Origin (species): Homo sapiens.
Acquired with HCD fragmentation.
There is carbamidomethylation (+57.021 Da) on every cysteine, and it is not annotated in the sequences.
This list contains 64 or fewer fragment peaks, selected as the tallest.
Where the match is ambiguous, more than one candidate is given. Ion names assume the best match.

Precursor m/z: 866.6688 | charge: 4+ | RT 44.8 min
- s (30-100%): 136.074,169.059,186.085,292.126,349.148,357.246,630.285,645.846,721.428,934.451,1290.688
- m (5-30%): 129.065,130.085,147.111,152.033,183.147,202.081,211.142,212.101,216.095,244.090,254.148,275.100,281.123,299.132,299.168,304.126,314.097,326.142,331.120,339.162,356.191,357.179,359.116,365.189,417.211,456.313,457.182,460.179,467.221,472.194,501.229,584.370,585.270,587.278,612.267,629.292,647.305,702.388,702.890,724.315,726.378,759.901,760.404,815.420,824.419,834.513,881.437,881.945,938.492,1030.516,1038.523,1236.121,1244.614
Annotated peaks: 147.111: y1 | 357.246: y3 | 456.313: y4 | 584.370: y5 | 721.428: y6 | 834.513: y7 | 1290.688: y11 | 645.846: y11++ | 702.388: y12++ | 759.901: y13++ | 881.437: y15++ | 1038.523: y18++ | 186.085: b2 | 349.148: b3 | 647.305: b6 | 130.085: y1-NH3 | 815.420: y14-NH3++ | 169.059: b2-NH3 | 460.179: b4-NH3 | 629.292: b6-H2O | 630.285: b6-NH3 | 183.147: int LP-CO | 202.081: int NS | 211.142: int LP | 212.101: int PN | 216.095: int SQ | 244.090: int QD | 281.123: int PNS-H2O | 292.126: int QY | 299.132: int PNS | 299.168: int QGL | 326.142: int PNN | 331.120: int SQD | 359.116: int DQD | 365.189: int HQV | 457.182: int PNNM | 136.074: Y immonium | 702.890: y12++ 13C | 760.404: y13++ 13C | 881.945: y15++ 13C
ID: GQYQGLSQDPNSLSNLDQDLPNNMIHQVPIK, probability 0.90
Modifications: none
Monoisotopic mass: 3462.6838 Da
Precursor error: -10.9 ppm
Share of listed intensity explained: 77%
Cleavages seen: 14 of 30
Measured neutral mass: 3462.646 Da
Order not shown by the fragments: G1-Q2, Q4-L6, S7-L13, S14-L16, D17-Q18, P21-M24, P29-I30